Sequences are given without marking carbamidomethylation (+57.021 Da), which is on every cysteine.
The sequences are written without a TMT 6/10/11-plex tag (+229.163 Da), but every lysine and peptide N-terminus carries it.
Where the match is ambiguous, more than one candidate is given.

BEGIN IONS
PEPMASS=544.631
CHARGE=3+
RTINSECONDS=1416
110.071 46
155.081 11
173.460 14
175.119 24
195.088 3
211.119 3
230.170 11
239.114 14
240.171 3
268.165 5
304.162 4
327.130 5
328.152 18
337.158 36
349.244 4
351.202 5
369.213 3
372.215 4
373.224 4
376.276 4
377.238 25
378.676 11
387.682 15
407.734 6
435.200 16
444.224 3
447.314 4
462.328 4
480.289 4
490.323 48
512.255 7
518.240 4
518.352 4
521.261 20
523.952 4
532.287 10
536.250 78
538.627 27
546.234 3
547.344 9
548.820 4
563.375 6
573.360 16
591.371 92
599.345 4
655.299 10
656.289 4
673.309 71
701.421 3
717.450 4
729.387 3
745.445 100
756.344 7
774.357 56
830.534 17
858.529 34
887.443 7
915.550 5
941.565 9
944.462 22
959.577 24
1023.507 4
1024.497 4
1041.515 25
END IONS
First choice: FLTPGLTHTMER (99%)
Formula: C70[13C]4H119N18[15N]O20S | Calculated monoisotopic mass: 1630.8704 Da | Share of listed intensity explained: 91% | Bond coverage: 11 of 11 | Taxon: Homo sapiens | Precursor neutral mass: 1630.871 Da
Fragment matches: 110.07 immonium H, 155.08 internal PG, 175.12 y1, 211.12 internal TH-28, 230.17 whole tag, 239.11 internal TH, 268.17 internal PGL, 304.16 y2, 328.15 y5-18(2+), 337.16 y5(2+), 349.24 a1, 369.21 internal LTPG, 377.24 b1, 378.68 y6-18(2+), 387.68 y6(2+), 435.20 y3, 444.22 y7(2+), 462.33 a2, 490.32 b2, 512.26 y9-18(2+), 518.24 y4-18, 521.26 y9(2+), 536.25 y4, 538.63 prec-18(3+), 548.82 b8(2+), 563.38 a3, 573.36 b3-18, 591.37 b3, 599.35 b9(2+), 655.30 y5-18, 656.29 y5-17, 673.31 y5, 717.45 a5, 729.39 b11(2+), 745.45 b5, 756.34 y6-18, 774.36 y6, 830.53 a6, 858.53 b6, 887.44 y7, 941.57 b7-18, 944.46 y8, 959.58 b7, 1023.51 y9-18, 1024.50 y9-17, 1041.52 y9

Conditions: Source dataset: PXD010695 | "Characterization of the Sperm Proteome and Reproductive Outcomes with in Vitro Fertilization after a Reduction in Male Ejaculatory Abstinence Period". The sample material stems from Homo sapiens. Conditions of this sample: material: sperm from semen; clinical group: normal. Protease for the digest: trypsin. Precursors were fragmented using HCD; instrument: Orbitrap Fusion.